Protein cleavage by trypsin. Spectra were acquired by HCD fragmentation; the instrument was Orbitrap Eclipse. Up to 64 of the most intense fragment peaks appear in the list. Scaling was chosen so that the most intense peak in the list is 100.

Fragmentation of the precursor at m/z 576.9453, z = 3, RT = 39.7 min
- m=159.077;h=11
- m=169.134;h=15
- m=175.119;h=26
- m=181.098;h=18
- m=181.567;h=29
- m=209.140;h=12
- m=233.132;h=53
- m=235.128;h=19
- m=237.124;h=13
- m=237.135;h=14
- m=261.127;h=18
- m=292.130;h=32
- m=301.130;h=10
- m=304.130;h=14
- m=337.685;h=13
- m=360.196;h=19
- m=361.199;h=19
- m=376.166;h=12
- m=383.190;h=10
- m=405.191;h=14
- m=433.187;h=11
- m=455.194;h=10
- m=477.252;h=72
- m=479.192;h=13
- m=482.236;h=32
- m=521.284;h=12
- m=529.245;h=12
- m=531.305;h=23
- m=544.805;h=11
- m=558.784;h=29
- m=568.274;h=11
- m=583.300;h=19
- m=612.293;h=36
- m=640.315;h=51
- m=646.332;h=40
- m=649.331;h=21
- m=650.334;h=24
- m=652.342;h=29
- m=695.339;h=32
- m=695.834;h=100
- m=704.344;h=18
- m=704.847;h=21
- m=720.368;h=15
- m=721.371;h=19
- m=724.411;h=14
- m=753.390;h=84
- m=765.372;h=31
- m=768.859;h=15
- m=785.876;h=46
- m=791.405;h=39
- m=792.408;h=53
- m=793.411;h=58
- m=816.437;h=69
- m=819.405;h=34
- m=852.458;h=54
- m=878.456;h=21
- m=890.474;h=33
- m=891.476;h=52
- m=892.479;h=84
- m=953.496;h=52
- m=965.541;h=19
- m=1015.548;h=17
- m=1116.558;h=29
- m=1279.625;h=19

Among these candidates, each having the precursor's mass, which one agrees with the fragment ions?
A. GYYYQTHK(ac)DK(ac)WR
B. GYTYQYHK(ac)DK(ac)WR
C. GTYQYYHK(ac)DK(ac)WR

Candidate C.

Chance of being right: 0.90
Matched peaks: b_2 159.08 | y_1 175.12 | b_3-H2O 304.13 | y_2 361.20 | internal-YQY 455.19 | y_6^2 477.25 | y_3 531.31 | y_7^2 558.78 | y_8^2 640.32 | y_4 646.33 | y_9-H2O^2 695.34 | y_9-NH3^2 695.83 | y_9^2 704.34 | y_9^2+i 704.85 | y_10^2 785.88 | y_5 816.44 | y_6 953.50 | y_7 1116.56 | y_8 1279.63